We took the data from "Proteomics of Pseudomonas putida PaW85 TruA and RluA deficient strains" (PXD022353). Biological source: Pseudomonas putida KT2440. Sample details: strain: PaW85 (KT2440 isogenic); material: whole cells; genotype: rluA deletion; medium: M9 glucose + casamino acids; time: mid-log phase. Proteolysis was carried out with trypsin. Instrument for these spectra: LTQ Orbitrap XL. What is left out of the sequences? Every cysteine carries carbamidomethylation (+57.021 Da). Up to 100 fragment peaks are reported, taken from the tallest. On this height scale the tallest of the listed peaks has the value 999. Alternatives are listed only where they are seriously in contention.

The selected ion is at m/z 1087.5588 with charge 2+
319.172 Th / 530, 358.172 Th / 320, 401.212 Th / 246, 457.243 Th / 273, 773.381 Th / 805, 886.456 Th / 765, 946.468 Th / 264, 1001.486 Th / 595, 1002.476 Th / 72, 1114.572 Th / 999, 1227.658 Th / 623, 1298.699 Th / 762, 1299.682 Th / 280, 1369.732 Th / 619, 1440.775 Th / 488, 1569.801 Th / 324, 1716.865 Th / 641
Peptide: TGAQVFEAAAIIDLPELDGSR isolated at M+1 0.90
Mods: none | Explained intensity: 93% | Stretches of unproven order: T1-Q4, P15-D18, G19-R21
What each peak is:
y3+ 319.172
y7+ 773.381
y8+ 886.456
y9+ 1001.486
y10+ 1114.572
y11+ 1227.658
y12+ 1298.699
y13+ 1369.732
y14+ 1440.775
y15+ 1569.801
y16+ 1716.865
b4+ 358.172
b5+ 457.243
b10+ 946.468